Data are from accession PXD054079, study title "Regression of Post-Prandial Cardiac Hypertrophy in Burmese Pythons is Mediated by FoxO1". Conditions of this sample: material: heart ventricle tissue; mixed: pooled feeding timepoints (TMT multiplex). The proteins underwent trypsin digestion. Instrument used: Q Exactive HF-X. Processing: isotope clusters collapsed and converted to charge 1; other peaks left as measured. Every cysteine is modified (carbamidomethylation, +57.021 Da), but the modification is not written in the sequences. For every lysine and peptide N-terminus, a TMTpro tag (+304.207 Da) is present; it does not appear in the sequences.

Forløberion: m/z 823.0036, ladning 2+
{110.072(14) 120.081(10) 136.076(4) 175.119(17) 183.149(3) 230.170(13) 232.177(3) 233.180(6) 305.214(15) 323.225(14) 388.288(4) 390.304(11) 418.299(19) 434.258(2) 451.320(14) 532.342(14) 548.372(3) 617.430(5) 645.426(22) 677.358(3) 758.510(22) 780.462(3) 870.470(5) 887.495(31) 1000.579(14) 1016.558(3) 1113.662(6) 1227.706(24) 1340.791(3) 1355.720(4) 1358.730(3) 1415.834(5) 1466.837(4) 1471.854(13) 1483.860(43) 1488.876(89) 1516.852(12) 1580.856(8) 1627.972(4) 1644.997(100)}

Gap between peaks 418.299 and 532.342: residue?
The distance between the peaks is 114.043, which fits the residue mass of asparagine (N), 114.043.

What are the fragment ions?
175.119,y1+ +R
677.358,y7+
887.495,y9+ +PL
1000.579,y10+ +L
1113.662,y11+ +I
1227.706,y12+ +N
418.299,b1+ +I
532.342,b2+ +N
645.426,b3+ +I
758.510,b4+ +L
870.470,y9-NH3+
390.304,a1+
617.430,a3+
1644.997,p+
305.214,intact tag

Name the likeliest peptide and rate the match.
INILPLGATSSVR - 99%

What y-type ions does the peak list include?
y1, y7, y9, y10, y11 and y12.

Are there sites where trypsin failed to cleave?
Count: 0.

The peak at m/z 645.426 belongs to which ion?
mz=645.426; ion=b3+; description=the first 3 residues (INI), charge 1+

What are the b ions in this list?
b1, b2, b3 and b4.